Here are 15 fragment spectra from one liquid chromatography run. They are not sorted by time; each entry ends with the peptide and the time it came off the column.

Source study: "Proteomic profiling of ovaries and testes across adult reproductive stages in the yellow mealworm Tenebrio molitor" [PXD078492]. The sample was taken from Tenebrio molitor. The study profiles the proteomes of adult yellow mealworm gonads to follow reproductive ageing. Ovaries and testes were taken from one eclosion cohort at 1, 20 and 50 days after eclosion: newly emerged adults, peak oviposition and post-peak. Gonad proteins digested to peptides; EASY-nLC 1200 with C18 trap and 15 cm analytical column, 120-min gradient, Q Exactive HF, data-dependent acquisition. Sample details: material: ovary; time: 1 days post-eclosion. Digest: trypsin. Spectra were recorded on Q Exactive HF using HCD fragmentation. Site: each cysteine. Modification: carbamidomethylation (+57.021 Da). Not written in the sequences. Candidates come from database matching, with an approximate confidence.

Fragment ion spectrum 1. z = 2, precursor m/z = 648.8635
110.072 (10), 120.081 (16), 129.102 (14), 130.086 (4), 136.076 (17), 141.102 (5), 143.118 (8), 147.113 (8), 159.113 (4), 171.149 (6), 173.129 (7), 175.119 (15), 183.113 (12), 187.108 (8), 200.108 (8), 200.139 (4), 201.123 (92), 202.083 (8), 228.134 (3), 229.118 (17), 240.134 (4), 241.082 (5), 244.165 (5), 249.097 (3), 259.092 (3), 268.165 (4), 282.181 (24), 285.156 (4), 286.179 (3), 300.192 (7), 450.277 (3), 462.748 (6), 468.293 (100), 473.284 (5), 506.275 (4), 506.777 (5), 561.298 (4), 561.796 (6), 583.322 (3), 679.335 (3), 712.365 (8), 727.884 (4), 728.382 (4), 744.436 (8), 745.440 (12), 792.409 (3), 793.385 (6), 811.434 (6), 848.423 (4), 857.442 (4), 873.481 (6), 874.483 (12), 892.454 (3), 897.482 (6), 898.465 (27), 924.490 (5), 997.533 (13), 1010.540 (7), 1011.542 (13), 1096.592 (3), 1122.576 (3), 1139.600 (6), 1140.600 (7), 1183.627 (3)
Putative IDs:
1. ISVVSVEDPPVR, 99%
Annotation: 159.113: internal SV-CO, 173.129: a2, 175.119: y1, 183.113: b2-H2O, 187.108: internal SV, 201.123: b2, 229.118: internal VE, 268.165: internal SVV-H2O, 282.181: b3-H2O, 286.179: internal SVV, 300.192: b3, 468.293: y4, 583.322: y5, 712.365: y6, 811.434: y7, 898.465: y8, 997.533: y9, 1096.592: y10, 1183.627: y11
Elution time: 72.6 minutes

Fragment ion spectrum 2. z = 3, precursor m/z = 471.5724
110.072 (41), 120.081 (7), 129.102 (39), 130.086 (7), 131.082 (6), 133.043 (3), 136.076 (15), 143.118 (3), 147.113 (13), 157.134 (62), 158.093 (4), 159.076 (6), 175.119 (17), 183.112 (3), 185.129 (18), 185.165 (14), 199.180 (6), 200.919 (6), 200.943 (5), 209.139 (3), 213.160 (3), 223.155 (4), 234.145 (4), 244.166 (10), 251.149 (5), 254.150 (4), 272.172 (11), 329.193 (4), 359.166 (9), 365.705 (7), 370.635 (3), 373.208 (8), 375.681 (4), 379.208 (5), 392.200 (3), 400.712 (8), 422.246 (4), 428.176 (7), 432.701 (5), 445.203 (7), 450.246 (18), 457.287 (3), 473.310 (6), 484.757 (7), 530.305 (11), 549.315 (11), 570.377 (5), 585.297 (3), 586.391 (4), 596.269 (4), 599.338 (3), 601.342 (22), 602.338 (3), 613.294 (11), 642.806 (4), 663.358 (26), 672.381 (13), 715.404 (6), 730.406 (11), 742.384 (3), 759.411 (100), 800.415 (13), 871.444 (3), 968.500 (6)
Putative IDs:
1. KDSNPAHNVAGFR, 99%
Annotation: 110.072: immonium H, 120.081: immonium F, 158.093: y1-NH3, 175.119: y1, 375.681: b7 2+, 379.208: y3, 392.200: y7-NH3 2+, 400.712: y7 2+, 428.176: b4-NH3, 432.701: b8 2+, 445.203: b4, 450.246: y4, 484.757: y9 2+, 549.315: y5, 585.297: y11 2+, 596.269: b6-NH3, 613.294: b6, 642.806: y12 2+, 663.358: y6, 800.415: y7, 871.444: y8, 968.500: y9
Elution time: 20.7 minutes

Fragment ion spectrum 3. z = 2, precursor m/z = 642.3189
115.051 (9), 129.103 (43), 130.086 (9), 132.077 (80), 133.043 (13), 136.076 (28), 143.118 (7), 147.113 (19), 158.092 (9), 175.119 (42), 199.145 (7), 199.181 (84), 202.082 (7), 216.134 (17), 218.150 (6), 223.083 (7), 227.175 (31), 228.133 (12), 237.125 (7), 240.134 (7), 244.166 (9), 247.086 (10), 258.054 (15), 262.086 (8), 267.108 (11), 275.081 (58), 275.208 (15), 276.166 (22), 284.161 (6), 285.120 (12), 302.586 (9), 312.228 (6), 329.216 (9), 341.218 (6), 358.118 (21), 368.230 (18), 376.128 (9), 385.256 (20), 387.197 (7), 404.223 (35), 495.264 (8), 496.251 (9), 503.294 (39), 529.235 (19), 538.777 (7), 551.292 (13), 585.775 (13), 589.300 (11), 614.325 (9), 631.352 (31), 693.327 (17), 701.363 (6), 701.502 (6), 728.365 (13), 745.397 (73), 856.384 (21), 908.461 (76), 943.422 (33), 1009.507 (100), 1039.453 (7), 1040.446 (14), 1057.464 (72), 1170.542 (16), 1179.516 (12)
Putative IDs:
1. ILNSYCEEKK, 99%
Annotation: 129.103: y1-H2O, 130.086: y1-NH3, 133.043: immonium C(cam), 136.076: immonium Y, 147.113: y1, 199.181: a2, 227.175: b2, 275.208: y2, 341.218: b3, 529.235: y8 2+, 585.775: y9 2+, 693.327: y5, 856.384: y6, 943.422: y7, 1039.453: y8-H2O, 1040.446: y8-NH3, 1057.464: y8, 1170.542: y9
Likely co-fragmented peptide: NCTYNQVQTR (2+, m/z 642.29): 175.119: y1, 275.081: b2, 276.166: y2, 376.128: b3, 404.223: y3, 503.294: y4, 631.352: y5, 745.397: y6, 908.461: y7, 1009.507: y8
Elution time: 16.5 minutes

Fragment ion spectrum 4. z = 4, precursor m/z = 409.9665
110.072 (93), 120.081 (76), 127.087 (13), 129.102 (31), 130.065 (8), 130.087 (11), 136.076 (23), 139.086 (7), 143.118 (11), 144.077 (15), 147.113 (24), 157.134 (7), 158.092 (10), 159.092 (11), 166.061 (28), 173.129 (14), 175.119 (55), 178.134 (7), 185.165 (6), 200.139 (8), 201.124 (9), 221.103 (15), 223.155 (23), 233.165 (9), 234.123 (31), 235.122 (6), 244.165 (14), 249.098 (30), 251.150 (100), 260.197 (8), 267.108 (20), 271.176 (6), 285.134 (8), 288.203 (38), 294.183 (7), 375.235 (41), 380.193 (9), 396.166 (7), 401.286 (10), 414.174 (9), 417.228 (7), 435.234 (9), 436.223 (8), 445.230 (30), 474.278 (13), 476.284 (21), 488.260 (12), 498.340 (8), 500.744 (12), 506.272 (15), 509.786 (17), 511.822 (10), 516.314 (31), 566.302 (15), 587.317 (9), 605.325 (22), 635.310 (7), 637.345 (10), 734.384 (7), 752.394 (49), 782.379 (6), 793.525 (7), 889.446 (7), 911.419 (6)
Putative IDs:
1. LHPSALEHFETSLR, 99%
Annotation: 110.072: immonium H, 120.081: immonium F, 158.092: y1-NH3, 173.129: internal SL-CO, 175.119: y1, 201.124: internal SL, 223.155: a2, 249.098: internal EH-H2O, 251.150: b2, 267.108: internal EH, 271.176: y2-NH3, 285.134: internal HF, 288.203: y2, 375.235: y3, 380.193: internal LEH, 396.166: internal EHF-H2O, 414.174: internal EHF, 417.228: b4-H2O, 435.234: b4, 436.223: y7-H2O 2+, 445.230: y7 2+, 476.284: y4, 488.260: b5-H2O, 500.744: y8-H2O 2+, 506.272: b5, 587.317: y5-H2O, 605.325: y5, 635.310: internal PSALEH, 734.384: y6-H2O, 752.394: y6, 889.446: y7
Elution time: 67.3 minutes

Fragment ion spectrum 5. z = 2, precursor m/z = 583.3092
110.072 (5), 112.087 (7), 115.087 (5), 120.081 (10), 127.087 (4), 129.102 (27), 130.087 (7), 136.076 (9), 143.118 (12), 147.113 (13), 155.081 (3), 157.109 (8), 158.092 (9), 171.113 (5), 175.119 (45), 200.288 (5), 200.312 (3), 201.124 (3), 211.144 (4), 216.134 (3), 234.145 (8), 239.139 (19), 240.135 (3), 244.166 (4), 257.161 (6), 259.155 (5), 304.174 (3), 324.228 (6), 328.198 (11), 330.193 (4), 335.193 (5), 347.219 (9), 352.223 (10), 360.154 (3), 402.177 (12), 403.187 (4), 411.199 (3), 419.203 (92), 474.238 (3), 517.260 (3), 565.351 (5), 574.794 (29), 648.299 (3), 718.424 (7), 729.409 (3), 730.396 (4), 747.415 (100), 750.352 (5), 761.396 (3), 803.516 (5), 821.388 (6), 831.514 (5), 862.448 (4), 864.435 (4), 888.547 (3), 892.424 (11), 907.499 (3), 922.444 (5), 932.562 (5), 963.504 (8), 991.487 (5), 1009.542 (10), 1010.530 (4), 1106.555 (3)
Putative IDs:
1. RFDPSFAAVR, 99%
Annotation: 112.087: immonium R-NH3, 120.081: immonium F, 143.118: internal AV-CO, 157.109: y1-H2O, 158.092: y1-NH3, 171.113: internal AV, 175.119: y1, 257.161: y2-NH3, 304.174: b2, 328.198: y3-NH3, 360.154: internal FDP, 402.177: b3-NH3, 411.199: b7 2+, 419.203: b3, 574.794: prec-NH3 2+, 729.409: y7-H2O, 730.396: y7-NH3, 747.415: y7, 750.352: b6, 821.388: b7, 862.448: y8, 864.435: a8, 892.424: b8, 963.504: a9, 991.487: b9
Elution time: 54.7 minutes

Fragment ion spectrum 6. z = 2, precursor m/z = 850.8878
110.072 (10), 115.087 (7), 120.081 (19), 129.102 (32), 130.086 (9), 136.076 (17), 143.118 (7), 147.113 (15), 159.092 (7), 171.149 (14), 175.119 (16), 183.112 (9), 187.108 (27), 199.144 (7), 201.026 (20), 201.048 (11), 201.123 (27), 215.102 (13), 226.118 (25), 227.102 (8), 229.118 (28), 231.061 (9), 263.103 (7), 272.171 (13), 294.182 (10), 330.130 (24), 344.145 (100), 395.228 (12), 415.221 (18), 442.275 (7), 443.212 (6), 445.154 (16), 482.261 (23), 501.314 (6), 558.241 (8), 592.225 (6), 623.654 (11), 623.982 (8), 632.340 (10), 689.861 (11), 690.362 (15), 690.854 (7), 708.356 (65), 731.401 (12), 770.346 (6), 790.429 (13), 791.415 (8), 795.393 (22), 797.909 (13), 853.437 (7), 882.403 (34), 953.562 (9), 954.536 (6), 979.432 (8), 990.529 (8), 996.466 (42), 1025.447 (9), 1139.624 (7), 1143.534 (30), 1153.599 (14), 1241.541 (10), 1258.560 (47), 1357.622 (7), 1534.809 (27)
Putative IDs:
1. IDDVDFNSSPESTFK, 99%
Annotation: 120.081: immonium F, 129.102: y1-H2O, 130.086: y1-NH3, 147.113: y1, 187.108: internal DV-CO, 201.123: a2, 215.102: internal DV, 227.102: internal PE, 229.118: b2, 231.061: internal DD, 263.103: internal DF, 294.182: y2, 330.130: internal DDV, 344.145: b3, 395.228: y3, 415.221: a4, 443.212: b4, 445.154: internal DDVD, 482.261: y4, 558.241: b5, 708.356: y6, 795.393: y7, 979.432: y9-NH3, 996.466: y9, 1143.534: y10, 1241.541: y11-NH3, 1258.560: y11, 1357.622: y12
Elution time: 81.5 minutes

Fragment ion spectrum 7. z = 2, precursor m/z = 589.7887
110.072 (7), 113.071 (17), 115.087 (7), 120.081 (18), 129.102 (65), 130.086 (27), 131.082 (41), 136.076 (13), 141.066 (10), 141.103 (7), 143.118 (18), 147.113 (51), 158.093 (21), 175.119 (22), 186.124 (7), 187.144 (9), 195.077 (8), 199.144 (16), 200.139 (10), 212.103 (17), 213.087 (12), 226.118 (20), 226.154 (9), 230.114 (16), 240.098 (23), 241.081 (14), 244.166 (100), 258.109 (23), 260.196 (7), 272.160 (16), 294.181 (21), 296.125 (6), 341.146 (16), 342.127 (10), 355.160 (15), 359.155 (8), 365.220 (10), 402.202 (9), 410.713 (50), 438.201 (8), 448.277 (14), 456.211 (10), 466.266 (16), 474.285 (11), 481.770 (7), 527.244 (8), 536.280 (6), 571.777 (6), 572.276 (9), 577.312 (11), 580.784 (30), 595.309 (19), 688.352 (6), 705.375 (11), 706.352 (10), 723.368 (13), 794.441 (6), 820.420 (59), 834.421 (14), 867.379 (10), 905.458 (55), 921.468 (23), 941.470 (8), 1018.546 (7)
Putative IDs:
1. QETPQETAFK, 99%
Annotation: 120.081: immonium F, 129.102: y1-H2O, 130.086: y1-NH3, 147.113: y1, 226.118: internal PQ, 230.114: a2, 240.098: b2-H2O, 241.081: b2-NH3, 258.109: b2, 294.181: y2, 341.146: b3-H2O, 342.127: b3-NH3, 355.160: internal PQE, 359.155: b3, 365.220: y3, 402.202: y7-NH3 2+, 410.713: y7 2+, 438.201: b4-H2O, 456.211: b4, 466.266: y4, 527.244: internal PQETA, 580.784: prec-H2O 2+, 595.309: y5, 723.368: y6, 820.420: y7, 867.379: b8-H2O, 921.468: y8
Elution time: 27.9 minutes

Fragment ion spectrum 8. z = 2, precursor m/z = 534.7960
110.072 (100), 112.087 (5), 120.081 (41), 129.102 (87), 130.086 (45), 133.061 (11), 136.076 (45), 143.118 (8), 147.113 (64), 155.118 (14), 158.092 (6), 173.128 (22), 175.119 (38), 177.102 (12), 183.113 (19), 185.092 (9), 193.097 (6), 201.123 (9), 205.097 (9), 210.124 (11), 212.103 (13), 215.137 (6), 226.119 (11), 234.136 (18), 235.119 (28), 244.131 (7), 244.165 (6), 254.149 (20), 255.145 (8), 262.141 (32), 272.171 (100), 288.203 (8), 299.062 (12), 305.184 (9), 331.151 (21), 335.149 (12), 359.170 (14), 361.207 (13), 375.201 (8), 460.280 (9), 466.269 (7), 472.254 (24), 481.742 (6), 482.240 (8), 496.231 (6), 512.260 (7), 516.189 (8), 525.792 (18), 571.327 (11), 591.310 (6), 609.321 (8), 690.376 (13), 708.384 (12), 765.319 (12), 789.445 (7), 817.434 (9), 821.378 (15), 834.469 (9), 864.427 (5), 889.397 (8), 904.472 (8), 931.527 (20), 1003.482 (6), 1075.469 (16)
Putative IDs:
1. HPNFLVVDK, 99%
Annotation: 110.072: immonium H, 120.081: immonium F, 129.102: y1-H2O, 130.086: y1-NH3, 147.113: y1, 212.103: internal PN, 235.119: b2, 244.131: y2-H2O, 262.141: y2, 331.151: b3-H2O, 359.170: internal PNF, 361.207: y3, 375.201: internal NFL, 460.280: y4, 466.269: y8 2+, 472.254: internal PNFL, 496.231: b4, 525.792: prec-H2O 2+, 571.327: internal PNFLV, 591.310: b5-H2O, 609.321: b5, 690.376: b6-H2O, 708.384: b6, 789.445: b7-H2O, 834.469: y7, 904.472: b8-H2O, 931.527: y8
Elution time: 45.3 minutes

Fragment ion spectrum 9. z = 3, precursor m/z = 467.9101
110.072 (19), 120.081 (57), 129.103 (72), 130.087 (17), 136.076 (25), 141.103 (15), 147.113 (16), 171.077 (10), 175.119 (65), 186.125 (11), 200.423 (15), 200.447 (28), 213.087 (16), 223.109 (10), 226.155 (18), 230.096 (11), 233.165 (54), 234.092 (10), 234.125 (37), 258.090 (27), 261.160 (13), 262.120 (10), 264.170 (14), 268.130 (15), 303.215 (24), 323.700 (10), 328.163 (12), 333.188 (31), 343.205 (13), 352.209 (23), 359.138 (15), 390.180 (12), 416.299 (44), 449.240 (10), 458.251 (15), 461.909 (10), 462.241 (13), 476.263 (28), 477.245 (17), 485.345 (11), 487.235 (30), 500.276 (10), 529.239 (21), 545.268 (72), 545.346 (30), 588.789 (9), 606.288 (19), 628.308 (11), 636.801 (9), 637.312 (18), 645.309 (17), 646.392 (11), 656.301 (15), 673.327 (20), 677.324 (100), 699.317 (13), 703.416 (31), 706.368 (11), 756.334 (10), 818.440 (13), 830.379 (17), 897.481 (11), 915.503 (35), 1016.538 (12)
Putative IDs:
1. KPCTPDGTELKR, 99%
Annotation: 175.119: y1, 226.155: b2, 264.170: y4-H2O 2+, 303.215: y2, 323.700: y5 2+, 343.205: y6-H2O 2+, 352.209: y6 2+, 359.138: internal PCT, 416.299: y3, 449.240: y8-H2O 2+, 458.251: y8 2+, 461.909: prec-H2O 3+, 462.241: prec-NH3 3+, 487.235: b4, 545.346: y4, 588.789: y10 2+, 628.308: y11-H2O 2+, 637.312: y11 2+, 646.392: y5, 699.317: b6, 703.416: y6, 756.334: b7, 818.440: y7, 897.481: y8-H2O, 915.503: y8, 1016.538: y9
Elution time: 13.0 minutes

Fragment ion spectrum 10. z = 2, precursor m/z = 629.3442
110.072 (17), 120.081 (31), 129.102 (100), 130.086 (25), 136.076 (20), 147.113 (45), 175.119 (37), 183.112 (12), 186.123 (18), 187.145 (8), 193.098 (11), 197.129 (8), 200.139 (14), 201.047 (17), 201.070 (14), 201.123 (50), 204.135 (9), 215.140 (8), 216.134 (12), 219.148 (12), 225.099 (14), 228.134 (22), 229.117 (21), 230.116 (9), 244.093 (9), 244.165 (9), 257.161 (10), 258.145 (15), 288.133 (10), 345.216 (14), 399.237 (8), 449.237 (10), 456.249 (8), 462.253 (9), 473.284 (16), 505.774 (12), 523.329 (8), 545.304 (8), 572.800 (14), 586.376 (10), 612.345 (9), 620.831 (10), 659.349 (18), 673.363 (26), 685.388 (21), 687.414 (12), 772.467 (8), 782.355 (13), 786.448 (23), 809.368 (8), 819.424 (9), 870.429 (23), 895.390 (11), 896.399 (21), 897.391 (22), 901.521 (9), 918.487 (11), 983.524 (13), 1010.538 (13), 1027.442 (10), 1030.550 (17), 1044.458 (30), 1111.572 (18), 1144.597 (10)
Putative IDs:
1. LNEELRDLQK, 99%
Annotation: 129.102: y1-H2O, 130.086: y1-NH3, 147.113: y1, 200.139: a2, 228.134: b2, 257.161: y2-H2O, 258.145: y2-NH3, 399.237: internal ELR, 572.800: y9 2+, 620.831: prec-NH3 2+, 772.467: y6, 870.429: b7, 901.521: y7, 983.524: b8, 1030.550: y8, 1111.572: b9, 1144.597: y9
Elution time: 37.4 minutes

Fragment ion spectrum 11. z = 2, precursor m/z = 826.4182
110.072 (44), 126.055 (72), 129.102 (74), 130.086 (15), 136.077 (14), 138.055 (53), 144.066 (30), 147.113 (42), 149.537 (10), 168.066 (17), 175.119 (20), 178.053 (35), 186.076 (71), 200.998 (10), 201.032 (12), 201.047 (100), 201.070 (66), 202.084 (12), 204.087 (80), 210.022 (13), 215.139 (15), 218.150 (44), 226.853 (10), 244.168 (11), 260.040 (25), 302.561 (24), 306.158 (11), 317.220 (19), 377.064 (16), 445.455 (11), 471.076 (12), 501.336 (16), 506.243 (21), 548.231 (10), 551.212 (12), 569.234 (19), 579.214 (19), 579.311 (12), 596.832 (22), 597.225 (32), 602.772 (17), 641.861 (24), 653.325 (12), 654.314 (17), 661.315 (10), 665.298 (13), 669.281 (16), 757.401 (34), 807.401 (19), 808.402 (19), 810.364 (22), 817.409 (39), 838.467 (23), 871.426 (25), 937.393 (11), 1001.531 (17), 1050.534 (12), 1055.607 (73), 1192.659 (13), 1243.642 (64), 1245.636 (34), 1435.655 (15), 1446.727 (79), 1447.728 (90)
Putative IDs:
1. ENSEHPDKVDALVAK, 99%
Annotation: 110.072: immonium H, 129.102: y1-H2O, 130.086: y1-NH3, 147.113: y1, 218.150: y2, 317.220: y3, 501.336: y5, 569.234: a5, 579.214: b5-H2O, 596.832: y11 2+, 597.225: b5, 602.772: b11-H2O 2+, 817.409: prec-H2O 2+, 937.393: b8, 1055.607: y10, 1192.659: y11
Elution time: 28.6 minutes

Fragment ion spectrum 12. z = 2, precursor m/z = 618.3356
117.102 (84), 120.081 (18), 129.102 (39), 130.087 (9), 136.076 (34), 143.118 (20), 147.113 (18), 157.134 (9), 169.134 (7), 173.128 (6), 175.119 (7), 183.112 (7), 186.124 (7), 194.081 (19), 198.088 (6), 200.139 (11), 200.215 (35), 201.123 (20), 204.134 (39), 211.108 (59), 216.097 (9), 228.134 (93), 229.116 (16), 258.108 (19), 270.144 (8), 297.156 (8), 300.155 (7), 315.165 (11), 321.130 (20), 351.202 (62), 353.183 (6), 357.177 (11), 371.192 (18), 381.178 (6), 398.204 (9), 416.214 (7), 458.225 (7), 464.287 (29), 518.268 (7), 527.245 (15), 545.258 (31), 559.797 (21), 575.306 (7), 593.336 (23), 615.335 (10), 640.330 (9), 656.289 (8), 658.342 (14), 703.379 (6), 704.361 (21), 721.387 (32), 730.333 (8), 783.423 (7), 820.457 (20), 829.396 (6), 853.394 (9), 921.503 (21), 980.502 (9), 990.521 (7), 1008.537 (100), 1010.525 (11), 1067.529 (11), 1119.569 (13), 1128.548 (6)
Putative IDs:
1. VQSTVQEIFGK, 99%
Annotation: 120.081: immonium F, 129.102: y1-H2O, 130.087: y1-NH3, 147.113: y1, 173.128: internal TV-CO, 183.112: internal TV-H2O, 186.124: y2-H2O, 198.088: internal QS-H2O, 200.139: a2, 201.123: internal TV, 204.134: y2, 211.108: b2-NH3, 216.097: internal QS, 228.134: b2, 258.108: internal QE, 297.156: b3-H2O, 315.165: b3, 351.202: y3, 353.183: internal QEI-H2O, 357.177: internal VQE, 371.192: internal QEI, 398.204: b4-H2O, 416.214: b4, 458.225: internal TVQE, 464.287: y4, 559.797: y10-H2O 2+, 703.379: y6-H2O, 704.361: y6-NH3, 721.387: y6, 820.457: y7, 921.503: y8, 990.521: y9-H2O, 1008.537: y9, 1119.569: y10-NH3
Elution time: 69.0 minutes

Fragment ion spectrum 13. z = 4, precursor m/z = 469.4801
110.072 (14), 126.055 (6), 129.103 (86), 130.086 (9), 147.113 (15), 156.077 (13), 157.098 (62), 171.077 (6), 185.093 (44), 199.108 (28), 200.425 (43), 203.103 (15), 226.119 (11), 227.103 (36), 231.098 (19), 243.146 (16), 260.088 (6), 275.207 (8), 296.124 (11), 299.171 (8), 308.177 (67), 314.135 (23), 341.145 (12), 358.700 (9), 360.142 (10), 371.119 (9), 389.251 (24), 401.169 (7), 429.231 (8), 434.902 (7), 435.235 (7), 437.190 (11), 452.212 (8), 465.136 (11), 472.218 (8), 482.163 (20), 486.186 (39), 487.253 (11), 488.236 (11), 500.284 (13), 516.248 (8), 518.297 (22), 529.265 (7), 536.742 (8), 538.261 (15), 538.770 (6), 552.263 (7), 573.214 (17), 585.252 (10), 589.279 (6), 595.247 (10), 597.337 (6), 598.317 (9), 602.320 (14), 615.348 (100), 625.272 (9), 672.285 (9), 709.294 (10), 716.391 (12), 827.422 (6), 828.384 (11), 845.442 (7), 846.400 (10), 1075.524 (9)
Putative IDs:
1. SPESGDVKTEETPENKK, 99%
Annotation: 129.103: y1-H2O, 130.086: y1-NH3, 147.113: y1, 157.098: a2, 185.093: b2, 199.108: internal TP, 203.103: internal TE-CO, 227.103: internal PE, 231.098: internal TE, 243.146: internal NK, 260.088: internal SGD, 275.207: y2, 296.124: b3-H2O, 299.171: y5-H2O 2+, 308.177: y5 2+, 314.135: b3, 341.145: internal PEN, 358.700: y6 2+, 360.142: internal TEE, 389.251: y3, 401.169: b4, 434.902: y11 3+, 435.235: y11 3+ M+1, 486.186: internal PESGD, 488.236: internal KTEE, 500.284: y4-H2O, 518.297: y4, 529.265: y9-H2O 2+, 538.261: y9 2+, 573.214: b6, 585.252: internal PESGDV, 597.337: y5-H2O, 598.317: y5-NH3, 602.320: y10 2+, 615.348: y5, 672.285: b7, 716.391: y6, 827.422: y7-H2O, 845.442: y7, 1075.524: y9
Elution time: 9.1 minutes

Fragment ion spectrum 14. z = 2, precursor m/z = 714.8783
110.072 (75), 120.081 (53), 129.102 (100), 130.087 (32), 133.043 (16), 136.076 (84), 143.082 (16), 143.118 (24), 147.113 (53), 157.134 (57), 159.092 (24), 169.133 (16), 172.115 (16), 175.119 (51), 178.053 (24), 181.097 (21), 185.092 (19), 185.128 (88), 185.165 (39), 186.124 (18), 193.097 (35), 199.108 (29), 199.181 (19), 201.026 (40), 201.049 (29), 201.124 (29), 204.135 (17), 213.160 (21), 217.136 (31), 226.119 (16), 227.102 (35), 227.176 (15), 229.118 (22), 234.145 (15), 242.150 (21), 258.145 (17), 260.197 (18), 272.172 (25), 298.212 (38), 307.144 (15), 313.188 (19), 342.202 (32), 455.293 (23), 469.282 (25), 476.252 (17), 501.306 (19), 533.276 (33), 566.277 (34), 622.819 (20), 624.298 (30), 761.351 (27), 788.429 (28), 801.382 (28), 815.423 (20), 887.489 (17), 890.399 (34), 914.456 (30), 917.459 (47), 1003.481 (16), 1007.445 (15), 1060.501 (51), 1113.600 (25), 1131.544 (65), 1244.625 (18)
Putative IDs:
1. ALIAGIEHFDQSK, 99%
Annotation: 110.072: immonium H, 120.081: immonium F, 129.102: y1-H2O, 130.087: y1-NH3, 147.113: y1, 157.134: a2, 185.128: b2, 234.145: y2, 242.150: internal IAG, 298.212: b3, 566.277: y10 2+, 622.819: y11 2+, 624.298: y5, 761.351: y6, 890.399: y7, 1003.481: y8, 1060.501: y9, 1131.544: y10, 1244.625: y11
Elution time: 70.3 minutes

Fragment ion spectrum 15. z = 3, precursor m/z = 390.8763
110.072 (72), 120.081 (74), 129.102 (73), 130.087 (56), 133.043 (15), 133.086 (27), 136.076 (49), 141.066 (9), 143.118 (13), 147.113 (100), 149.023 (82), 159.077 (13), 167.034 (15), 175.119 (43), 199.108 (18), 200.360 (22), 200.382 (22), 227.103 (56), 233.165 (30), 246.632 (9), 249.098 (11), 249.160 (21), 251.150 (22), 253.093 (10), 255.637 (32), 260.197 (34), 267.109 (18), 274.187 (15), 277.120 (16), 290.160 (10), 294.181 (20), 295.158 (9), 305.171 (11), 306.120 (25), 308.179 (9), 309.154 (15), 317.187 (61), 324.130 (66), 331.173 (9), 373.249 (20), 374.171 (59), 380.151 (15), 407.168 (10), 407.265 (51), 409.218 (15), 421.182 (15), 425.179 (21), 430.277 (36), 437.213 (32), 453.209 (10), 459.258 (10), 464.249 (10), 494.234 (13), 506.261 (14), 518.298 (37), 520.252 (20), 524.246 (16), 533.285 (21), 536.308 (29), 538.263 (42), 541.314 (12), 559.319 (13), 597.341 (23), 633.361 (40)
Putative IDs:
1. GEHLTPEFIK, 99%
Annotation: 110.072: immonium H, 120.081: immonium F, 129.102: y1-H2O, 130.087: y1-NH3, 147.113: y1, 159.077: a2, 199.108: internal TP, 227.103: internal PE, 249.098: internal EH-H2O, 251.150: internal HL, 260.197: y2, 267.109: internal EH, 277.120: internal EF, 306.120: b3-H2O, 308.179: y5-H2O 2+, 309.154: b6-H2O 2+, 317.187: y5 2+, 324.130: b3, 374.171: internal PEF, 407.265: y3, 409.218: a4, 437.213: b4, 518.298: y4-H2O, 520.252: b5-H2O, 536.308: y4, 538.263: b5, 633.361: y5
Elution time: 50.7 minutes